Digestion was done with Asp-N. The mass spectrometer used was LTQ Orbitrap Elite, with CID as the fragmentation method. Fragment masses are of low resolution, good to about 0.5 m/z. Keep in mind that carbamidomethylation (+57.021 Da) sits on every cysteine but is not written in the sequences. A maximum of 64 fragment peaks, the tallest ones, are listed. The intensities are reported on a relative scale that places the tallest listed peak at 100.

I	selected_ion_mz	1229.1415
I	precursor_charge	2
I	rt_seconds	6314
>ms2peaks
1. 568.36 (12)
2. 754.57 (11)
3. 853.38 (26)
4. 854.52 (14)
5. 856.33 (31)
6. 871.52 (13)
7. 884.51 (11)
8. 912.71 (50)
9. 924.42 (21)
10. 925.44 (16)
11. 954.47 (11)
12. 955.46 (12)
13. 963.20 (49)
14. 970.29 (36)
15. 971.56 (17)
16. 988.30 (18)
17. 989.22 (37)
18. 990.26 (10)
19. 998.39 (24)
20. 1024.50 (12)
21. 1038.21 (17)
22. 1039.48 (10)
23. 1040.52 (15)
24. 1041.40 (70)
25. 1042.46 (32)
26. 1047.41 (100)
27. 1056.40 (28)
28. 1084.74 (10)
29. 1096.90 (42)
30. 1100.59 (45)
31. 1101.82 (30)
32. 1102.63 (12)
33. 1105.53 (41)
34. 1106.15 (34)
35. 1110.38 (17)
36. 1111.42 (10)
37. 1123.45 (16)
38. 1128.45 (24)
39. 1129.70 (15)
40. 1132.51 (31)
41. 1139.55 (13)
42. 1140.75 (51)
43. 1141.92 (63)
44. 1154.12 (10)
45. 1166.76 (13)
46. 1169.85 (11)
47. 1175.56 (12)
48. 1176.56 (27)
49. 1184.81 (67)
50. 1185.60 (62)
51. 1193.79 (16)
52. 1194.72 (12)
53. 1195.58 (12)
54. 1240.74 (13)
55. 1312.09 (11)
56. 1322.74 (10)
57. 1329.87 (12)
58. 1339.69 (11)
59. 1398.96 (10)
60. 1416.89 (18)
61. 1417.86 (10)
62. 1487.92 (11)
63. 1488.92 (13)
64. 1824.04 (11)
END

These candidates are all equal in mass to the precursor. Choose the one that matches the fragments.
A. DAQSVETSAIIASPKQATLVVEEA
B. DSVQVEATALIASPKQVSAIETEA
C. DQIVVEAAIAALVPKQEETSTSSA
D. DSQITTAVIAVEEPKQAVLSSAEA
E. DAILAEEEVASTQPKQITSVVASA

Option E.

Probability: 99%
What each peak is:
1041.40	b_10
1184.81	b_23²⁺
963.20	b_18²⁺
1100.59	y_11
1105.53	b_21²⁺
970.29	b_9
1042.46	b_10+i
856.33	b_16²⁺
853.38	b_8-H2O
1128.45	b_11
1110.38	b_11-H2O
854.52	b_8-H2O+i
1111.42	b_11-H2O+i